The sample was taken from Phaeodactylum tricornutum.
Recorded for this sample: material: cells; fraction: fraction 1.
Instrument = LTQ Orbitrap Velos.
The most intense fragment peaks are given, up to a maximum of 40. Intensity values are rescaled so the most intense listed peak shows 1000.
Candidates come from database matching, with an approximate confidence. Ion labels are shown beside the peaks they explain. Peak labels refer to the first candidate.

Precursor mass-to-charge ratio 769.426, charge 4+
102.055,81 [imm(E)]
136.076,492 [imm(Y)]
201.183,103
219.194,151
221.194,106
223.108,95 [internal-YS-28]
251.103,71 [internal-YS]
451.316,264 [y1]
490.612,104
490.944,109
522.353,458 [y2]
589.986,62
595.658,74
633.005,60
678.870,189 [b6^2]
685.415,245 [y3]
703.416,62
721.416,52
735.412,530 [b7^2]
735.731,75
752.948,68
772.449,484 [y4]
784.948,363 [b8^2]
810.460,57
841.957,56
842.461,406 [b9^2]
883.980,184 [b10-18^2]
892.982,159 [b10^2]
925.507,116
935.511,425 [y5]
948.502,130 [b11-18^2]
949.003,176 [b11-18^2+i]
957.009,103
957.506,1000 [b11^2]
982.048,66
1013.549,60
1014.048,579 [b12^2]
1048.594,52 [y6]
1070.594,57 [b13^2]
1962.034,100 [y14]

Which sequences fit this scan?
(itraq8)-K(itraq8)TM(ox)QENLVDTELIYSYAK(itraq8)
Confidence in the match: 0.99
Next best: none found